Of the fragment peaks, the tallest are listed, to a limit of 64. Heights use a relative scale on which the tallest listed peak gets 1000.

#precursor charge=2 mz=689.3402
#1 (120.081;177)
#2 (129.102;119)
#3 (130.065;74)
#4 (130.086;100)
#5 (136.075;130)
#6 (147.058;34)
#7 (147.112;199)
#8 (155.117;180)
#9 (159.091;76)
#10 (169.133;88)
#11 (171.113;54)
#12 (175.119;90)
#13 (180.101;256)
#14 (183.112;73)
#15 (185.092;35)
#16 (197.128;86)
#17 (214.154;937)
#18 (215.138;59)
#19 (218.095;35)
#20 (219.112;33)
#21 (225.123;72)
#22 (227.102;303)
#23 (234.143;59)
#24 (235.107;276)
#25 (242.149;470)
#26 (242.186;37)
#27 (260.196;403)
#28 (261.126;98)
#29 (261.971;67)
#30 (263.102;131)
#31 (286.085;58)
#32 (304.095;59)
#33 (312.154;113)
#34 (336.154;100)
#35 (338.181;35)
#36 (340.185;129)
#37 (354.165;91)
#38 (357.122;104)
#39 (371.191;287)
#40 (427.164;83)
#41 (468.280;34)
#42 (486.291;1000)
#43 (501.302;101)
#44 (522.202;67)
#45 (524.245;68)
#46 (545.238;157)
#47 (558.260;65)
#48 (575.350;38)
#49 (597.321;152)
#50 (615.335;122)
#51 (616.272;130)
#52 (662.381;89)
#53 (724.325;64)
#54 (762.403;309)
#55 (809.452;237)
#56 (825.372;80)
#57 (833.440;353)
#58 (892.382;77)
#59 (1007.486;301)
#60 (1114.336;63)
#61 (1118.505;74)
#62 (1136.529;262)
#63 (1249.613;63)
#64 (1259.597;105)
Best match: [Carbamidomethyl]-NLEMAFEPEIK, moderate
Measured neutral mass: 1376.666 Da
Ions assigned: [(486.291, "y4"), (260.196, "y2"), (833.440, "y7"), (762.403, "y6"), (147.112, "y1"), (120.081, "immonium F"), (545.238, "b4"), (597.321, "y5-18"), (616.272, "b5"), (340.185, "int PEI"), (615.335, "y5"), (129.102, "y1-18"), (130.086, "y1-17"), (892.382, "b7"), (242.186, "y2-18"), (468.280, "y4-18")]

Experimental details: The sample was prepared from Saccharomyces cerevisiae. Sample conditions: strain: BY4742 derivative; material: purified oligosaccharyltransferase complex; genotype: OST3 complex only (ost6 deletion, OST3 overexpression, OST4-1D4 tag); extract: tryptic peptides, EndoH deglycosylated. Protease used: trypsin. Acquired on Q Exactive with HCD.